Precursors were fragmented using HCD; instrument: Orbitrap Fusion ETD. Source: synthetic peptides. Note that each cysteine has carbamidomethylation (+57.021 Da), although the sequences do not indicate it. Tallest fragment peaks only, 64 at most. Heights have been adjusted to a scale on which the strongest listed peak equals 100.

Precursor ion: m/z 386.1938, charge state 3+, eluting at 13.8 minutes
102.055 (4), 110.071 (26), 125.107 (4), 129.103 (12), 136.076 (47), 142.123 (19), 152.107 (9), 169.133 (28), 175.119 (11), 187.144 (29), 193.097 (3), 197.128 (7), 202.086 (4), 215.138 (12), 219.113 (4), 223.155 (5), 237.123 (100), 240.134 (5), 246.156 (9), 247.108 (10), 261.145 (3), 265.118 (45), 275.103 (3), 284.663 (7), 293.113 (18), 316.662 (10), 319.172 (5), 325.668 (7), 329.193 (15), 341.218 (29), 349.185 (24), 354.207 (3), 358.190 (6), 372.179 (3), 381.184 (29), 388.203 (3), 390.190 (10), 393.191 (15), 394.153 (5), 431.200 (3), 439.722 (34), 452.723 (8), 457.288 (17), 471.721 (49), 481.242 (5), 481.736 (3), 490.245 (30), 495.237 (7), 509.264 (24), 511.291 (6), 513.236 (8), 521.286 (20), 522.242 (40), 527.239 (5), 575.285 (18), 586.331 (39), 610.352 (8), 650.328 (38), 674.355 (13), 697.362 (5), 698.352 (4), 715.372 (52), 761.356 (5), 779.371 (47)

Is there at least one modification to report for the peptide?
Modified: yes (oxidation on M7).

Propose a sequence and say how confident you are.
LTYEEKM(ox)AR [very strong]

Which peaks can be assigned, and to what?
- imm. E, 102.055
- imm. Y, 136.076
- y(1), 175.119
- a(2), 187.144
- b(2)-H2O, 197.128
- b(2), 215.138
- y(2), 246.156
- y(4)++, 261.145
- y(5)-H2O++, 316.662
- y(5)++, 325.668
- y(3)-CH4SO, 329.193
- y(6)-CH4SO++, 358.190
- y(6)-H2O++, 381.184
- y(6)++, 390.190
- y(3), 393.191
- y(7)-CH4SO++, 439.722
- y(4)-CH4SO, 457.288
- y(7)++, 471.721
- y(8)-CH4SO++, 490.245
- y(8)-H2O++, 513.236
- y(4), 521.286
- y(8)++, 522.242
- y(5)-CH4SO, 586.331
- y(5), 650.328
- y(6)-CH4SO, 715.372
- y(6)-H2O, 761.356
- y(6), 779.371

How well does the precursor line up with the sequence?
The expected m/z is 386.1937, making the error +0.1 ppm.

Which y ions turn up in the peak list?
y1, y2, y3, y4, y5, y6, y7 and y8.

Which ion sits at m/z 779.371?
At m/z 779.371 the ion is y(6), which denotes the last 6 residues (EEKMAR), charge 1+.

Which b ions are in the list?
b2.